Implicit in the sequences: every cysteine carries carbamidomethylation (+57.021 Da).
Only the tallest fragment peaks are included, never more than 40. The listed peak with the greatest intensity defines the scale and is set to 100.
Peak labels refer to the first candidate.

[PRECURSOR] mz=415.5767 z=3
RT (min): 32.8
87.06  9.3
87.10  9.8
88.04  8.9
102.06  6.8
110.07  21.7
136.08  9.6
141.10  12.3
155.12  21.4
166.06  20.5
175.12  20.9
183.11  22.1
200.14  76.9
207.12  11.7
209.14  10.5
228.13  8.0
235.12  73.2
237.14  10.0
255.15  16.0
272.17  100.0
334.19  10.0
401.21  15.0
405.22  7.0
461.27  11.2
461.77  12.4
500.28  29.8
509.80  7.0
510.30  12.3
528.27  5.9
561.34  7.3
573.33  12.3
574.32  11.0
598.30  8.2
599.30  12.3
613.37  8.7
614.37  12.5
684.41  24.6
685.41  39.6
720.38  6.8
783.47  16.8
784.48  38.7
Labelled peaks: y1 at 175.12, y2 at 272.17, y3 at 401.21, y4 at 500.28, y5 at 613.37, y6 at 684.41, y7 at 783.47, b2 at 228.13, y2-NH3 at 255.15, a1 at 87.06, a2 at 200.14, int PH-CO at 207.12, int HV-CO at 209.14, int PH at 235.12, int HV at 237.14, int PHV at 334.19, int PHVA at 405.22, immonium E at 102.06, immonium H at 110.07
Likeliest peptide: NLPHVAIVEPR
Conf.: 99%
Chemical formula: C56H93N17O15 | Measured neutral mass: 1243.708 Da | Order not shown by the fragments: N1-L2, P3-H4

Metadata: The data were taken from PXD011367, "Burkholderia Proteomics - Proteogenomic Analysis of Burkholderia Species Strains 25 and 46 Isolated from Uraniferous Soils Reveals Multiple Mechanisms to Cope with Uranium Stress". Origin (species): Burkholderia sp. H5.7(2011). Digestion: trypsin. Spectra from Q Exactive.